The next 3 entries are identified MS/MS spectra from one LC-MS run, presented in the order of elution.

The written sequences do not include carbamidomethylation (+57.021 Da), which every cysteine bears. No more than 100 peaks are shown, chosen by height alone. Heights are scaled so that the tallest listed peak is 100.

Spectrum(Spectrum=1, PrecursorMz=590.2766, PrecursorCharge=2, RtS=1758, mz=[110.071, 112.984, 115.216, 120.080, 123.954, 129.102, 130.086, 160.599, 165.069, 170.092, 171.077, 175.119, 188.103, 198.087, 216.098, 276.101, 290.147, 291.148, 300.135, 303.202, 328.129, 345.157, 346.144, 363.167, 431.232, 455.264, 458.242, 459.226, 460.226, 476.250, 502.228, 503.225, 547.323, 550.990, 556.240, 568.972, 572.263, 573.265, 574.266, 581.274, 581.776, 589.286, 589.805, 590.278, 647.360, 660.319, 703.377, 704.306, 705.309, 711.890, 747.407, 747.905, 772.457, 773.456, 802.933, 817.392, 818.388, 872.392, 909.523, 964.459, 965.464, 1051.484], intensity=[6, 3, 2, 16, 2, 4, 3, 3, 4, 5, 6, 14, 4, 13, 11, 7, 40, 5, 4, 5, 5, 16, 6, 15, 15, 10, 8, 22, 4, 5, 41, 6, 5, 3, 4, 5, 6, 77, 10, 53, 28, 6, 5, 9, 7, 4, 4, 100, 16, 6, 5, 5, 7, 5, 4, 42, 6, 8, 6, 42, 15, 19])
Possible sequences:
1. QSFLMAPDDR [very strong]
Assignments: y1 +R = 175.119, y2 +D = 290.147, y4 +PD = 502.228, y5 +A = 573.265, y6 +M = 704.306, y7 +L = 817.392, y8 +F = 964.459, y9 +S = 1051.484, b2 +QS = 216.098, b3 +F = 363.167, b4 +L = 476.250, y5-NH3 = 556.240, b2-H2O = 198.087, b3-H2O = 345.157, b3-NH3 = 346.144, b4-H2O = 458.242, b4-NH3 = 459.226, b6-H2O = 660.319, b8-H2O = 872.392, a2 = 188.103, p-H2O(2+) = 581.274, p(2+) = 590.278, imm F = 120.080, y2 isotope = 291.148, b4-NH3 isotope = 460.226, y5 isotope = 574.266, p-H2O(2+) isotope = 581.776, y6 isotope = 705.309, y7 isotope = 818.388, y8 isotope = 965.464

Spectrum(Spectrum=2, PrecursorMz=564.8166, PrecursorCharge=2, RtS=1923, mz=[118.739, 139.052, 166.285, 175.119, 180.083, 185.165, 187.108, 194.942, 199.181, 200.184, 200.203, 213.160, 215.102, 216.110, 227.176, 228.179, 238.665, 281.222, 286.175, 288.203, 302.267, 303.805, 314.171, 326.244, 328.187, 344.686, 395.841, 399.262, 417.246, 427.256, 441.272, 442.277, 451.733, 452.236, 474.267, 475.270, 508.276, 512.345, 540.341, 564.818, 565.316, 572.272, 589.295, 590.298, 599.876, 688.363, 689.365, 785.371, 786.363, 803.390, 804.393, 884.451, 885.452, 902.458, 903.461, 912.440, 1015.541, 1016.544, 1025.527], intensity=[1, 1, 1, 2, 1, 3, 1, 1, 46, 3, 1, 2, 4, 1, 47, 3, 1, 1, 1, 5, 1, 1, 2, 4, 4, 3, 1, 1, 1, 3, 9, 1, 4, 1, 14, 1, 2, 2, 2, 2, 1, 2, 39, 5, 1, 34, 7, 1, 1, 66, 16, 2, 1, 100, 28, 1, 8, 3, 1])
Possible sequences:
1. LLEGEGILER [strong]
Assignments: y1 +R = 175.119, y3 +LE = 417.246, y8 = 902.458, y8(2+) = 451.733, y9 +L = 1015.541, y9(2+) = 508.276, b2 +LL = 227.176, y8-H2O = 884.451, a2 = 199.181, p(2+) = 564.818, a2 isotope = 200.184, b2 isotope = 228.179, y8(2+) isotope = 452.236, p(2+) isotope = 565.316, y8-H2O isotope = 885.452, y8 isotope = 903.461, y9 isotope = 1016.544

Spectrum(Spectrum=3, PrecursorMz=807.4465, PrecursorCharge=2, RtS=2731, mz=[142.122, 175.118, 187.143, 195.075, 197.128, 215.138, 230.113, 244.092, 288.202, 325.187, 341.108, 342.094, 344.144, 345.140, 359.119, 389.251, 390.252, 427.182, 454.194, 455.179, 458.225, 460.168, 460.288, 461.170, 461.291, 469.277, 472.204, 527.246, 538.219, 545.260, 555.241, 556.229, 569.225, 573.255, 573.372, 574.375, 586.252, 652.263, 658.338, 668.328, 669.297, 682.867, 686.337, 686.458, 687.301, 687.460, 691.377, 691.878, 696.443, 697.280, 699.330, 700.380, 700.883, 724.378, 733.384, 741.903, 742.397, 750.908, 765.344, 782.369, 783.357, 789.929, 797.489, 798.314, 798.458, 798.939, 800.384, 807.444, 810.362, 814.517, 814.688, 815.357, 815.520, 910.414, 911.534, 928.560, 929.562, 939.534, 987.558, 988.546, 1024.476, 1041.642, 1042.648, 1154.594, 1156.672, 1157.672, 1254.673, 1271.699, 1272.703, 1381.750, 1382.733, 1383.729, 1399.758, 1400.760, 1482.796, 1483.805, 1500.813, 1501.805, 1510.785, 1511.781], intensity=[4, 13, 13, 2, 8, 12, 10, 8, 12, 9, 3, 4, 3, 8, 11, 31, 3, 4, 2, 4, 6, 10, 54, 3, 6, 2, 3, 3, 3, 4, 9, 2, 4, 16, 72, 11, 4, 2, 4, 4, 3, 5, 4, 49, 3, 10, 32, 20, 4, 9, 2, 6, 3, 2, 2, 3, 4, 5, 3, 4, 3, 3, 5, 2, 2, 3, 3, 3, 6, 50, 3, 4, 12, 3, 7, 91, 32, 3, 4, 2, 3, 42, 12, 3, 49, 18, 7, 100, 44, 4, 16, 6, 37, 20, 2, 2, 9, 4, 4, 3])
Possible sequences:
1. ITQDDLNQILATIR [very strong]
Assignments: y1 +R = 175.118, y2 +I = 288.202, y3 +T = 389.251, y4 +A = 460.288, y5 +L = 573.372, y6 +I = 686.458, y7 +Q = 814.517, y8 +N = 928.560, y9 +L = 1041.642, y10 +D = 1156.672, y11 +D = 1271.699, y12 +Q = 1399.758, y12(2+) = 700.380, y13 +T = 1500.813, y13(2+) = 750.908, b2 +IT = 215.138, b4 +QD = 458.225, b5 +D = 573.255, b6 +L = 686.337, b7 +N = 800.384, b10 +QIL = 1154.594, y7-NH3 = 797.489, y8-NH3 = 911.534, y11-NH3 = 1254.673, y12-H2O = 1381.750, y12-NH3 = 1382.733, y12-H2O(2+) = 691.377, y13-H2O = 1482.796, y13-H2O(2+) = 741.903, y13-NH3(2+) = 742.397, b2-H2O = 197.128, b3-H2O = 325.187, b5-H2O = 555.241, b5-NH3 = 556.229, b6-H2O = 668.328, b7-H2O = 782.369, b7-NH3 = 783.357, a2 = 187.143, a5 = 545.260, a6 = 658.338, p-NH3(2+) = 798.939, p(2+) = 807.444, internal TQ = 230.113, internal QD = 244.092, internal DDL = 344.144, internal TQD = 345.140, internal QDD = 359.119, internal TQDD = 460.168, internal LNQI = 469.277, internal QDDL = 472.204, y3 isotope = 390.252, internal TQDD isotope = 461.170, y4 isotope = 461.291, y5 isotope = 574.375, y6 isotope = 687.460, y12-H2O(2+) isotope = 691.878, y12(2+) isotope = 700.883, y7 isotope = 815.520, y8 isotope = 929.562, y9 isotope = 1042.648, y10 isotope = 1157.672, y11 isotope = 1272.703, y12-NH3 isotope = 1383.729, y12 isotope = 1400.760, y13-H2O isotope = 1483.805, y13 isotope = 1501.805

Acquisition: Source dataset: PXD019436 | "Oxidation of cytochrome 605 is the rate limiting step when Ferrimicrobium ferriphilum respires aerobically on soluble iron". Source organism: Ferrimicrobium acidiphilum DSM 19497. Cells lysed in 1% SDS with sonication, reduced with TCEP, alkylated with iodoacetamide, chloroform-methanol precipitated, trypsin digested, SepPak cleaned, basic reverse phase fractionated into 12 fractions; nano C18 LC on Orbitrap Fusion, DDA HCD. Experimental condition: strain: DSM 19497; material: cells. Proteins were subjected to digestion with trypsin. Mass spectrometer Orbitrap Fusion, fragmentation HCD.